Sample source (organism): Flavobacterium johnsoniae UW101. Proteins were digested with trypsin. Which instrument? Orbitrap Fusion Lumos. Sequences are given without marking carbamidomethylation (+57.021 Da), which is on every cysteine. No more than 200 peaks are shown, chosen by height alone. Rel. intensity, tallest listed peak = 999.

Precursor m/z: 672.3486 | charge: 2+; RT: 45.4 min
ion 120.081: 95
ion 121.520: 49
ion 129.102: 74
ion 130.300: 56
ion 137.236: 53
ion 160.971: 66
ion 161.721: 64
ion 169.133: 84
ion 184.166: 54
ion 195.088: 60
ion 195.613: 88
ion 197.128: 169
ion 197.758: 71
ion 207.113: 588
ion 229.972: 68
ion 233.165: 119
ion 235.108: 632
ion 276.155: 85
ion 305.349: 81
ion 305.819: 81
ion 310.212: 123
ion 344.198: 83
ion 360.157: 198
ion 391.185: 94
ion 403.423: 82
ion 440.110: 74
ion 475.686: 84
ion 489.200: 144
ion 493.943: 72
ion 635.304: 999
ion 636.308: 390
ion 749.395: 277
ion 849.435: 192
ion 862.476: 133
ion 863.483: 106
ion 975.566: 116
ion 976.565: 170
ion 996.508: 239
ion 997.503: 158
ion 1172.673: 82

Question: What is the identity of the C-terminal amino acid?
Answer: Lysine, written K.

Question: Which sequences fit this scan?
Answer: SFIFTIPFDEK
Estimated probability: 99%

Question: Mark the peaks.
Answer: Imm-F at 120.081, y1-H2O at 129.102, a2 at 207.113, b2 at 235.108, y2 at 276.155, int. PFD at 360.157, y3 at 391.185, int. PFDE at 489.200, y5 at 635.304, y5 isotope at 636.308, y7 at 849.435, y8 at 996.508, y8 isotope at 997.503